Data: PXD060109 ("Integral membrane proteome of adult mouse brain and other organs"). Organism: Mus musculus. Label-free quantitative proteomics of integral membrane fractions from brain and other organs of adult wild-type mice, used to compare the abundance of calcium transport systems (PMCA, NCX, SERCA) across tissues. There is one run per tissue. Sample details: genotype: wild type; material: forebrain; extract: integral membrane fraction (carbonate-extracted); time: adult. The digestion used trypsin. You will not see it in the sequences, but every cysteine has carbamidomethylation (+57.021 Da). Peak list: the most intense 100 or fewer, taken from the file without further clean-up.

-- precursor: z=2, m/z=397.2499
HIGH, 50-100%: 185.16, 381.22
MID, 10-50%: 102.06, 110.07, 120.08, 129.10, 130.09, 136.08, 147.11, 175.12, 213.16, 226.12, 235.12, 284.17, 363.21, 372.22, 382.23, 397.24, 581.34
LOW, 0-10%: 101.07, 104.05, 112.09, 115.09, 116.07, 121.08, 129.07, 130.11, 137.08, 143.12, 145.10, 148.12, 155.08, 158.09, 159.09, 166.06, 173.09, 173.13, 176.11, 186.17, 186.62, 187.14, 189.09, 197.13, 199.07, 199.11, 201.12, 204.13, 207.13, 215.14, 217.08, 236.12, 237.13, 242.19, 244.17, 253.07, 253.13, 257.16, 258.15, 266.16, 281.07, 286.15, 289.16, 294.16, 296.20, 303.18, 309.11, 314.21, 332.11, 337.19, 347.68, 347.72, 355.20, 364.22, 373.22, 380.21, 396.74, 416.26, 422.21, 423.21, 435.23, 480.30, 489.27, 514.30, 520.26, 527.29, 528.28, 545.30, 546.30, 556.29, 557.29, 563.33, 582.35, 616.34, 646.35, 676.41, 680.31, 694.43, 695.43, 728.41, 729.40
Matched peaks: imm(H) = 110.07, y1-H2O = 129.10, y1-NH3 = 130.09, y1-H2O isotope = 130.11, y1 = 147.11, y1 isotope = 148.12, int(TV-CO) = 173.13, a2 = 185.16, a2 isotope = 186.17, int(IT-CO) = 187.14, int(VP) = 197.13, int(TV) = 201.12, int(PH-CO) = 207.13, b2 = 213.16, int(IT) = 215.14, int(PH) = 235.12, int(PH) isotope = 236.12, y2-H2O = 266.16, y2 = 284.17, b3-H2O = 296.20, b3 = 314.21, y6++ = 347.72, y3-H2O = 363.21, y3-H2O isotope = 364.22, y3 = 381.22, y3 isotope = 382.23, int(TVPH) = 435.23, y4 = 480.30, y5-H2O = 563.33, y5 = 581.34, y5 isotope = 582.35, y6-H2O = 676.41, y6 = 694.43, y6 isotope = 695.43
Candidate: VITVPHK, secure
PTMs: none; Chemical formula: C37H64N10O9; Error: -0.7 ppm; Backbone bonds with an ion: 6 of 6; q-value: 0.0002; From protein: Metaxin-1 (Mtx1, A0A6I8MWZ8); Protein positions: 207-213; Precursor neutral mass: 792.485 Da